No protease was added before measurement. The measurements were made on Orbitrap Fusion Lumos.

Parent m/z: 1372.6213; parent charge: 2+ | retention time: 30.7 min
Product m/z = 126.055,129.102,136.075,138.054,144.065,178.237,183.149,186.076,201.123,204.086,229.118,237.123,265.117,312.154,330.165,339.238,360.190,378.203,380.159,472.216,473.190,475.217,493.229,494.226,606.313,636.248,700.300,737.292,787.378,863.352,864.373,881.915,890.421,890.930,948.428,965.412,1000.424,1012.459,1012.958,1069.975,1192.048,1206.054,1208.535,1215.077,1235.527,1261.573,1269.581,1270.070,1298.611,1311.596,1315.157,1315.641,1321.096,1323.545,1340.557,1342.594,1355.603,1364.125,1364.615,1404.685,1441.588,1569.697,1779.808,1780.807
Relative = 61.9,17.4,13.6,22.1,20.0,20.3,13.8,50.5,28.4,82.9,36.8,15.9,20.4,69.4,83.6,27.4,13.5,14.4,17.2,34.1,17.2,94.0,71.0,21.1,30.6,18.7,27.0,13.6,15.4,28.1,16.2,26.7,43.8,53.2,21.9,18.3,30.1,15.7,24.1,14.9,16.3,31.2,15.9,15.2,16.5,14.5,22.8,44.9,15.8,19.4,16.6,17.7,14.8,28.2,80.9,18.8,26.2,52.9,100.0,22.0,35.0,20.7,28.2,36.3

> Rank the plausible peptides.
DITYIDEDPIKTPNEHYNNHQTS
Posterior probability: 99%

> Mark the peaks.
472.216  y4
700.300  y6
863.352  y7
1000.424  y8
1340.557  y11
1569.697  y13
890.421  y15^2
1012.459  y17^2
1069.975  y18^2
229.118  b2
330.165  b3
493.229  b4
606.313  b5
965.412  b8
1404.685  b12
1269.581  b21^2
1323.545  y11-NH3
881.915  y15-NH3^2
312.154  b3-H2O
475.217  b4-H2O
1311.596  b22-NH3^2
201.123  a2
1364.125  parent-NH3^2
237.123  int. TY-CO
265.117  int. TY
339.238  int. PIK
360.190  int. ITY-H2O
378.203  int. ITY
473.190  int. IDED
136.075  imm. Y
890.930  y15^2 isotope
1012.958  y17^2 isotope
1364.615  parent-NH3^2 isotope

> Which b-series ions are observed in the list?
b2, b3, b4, b5, b8, b12 and b21.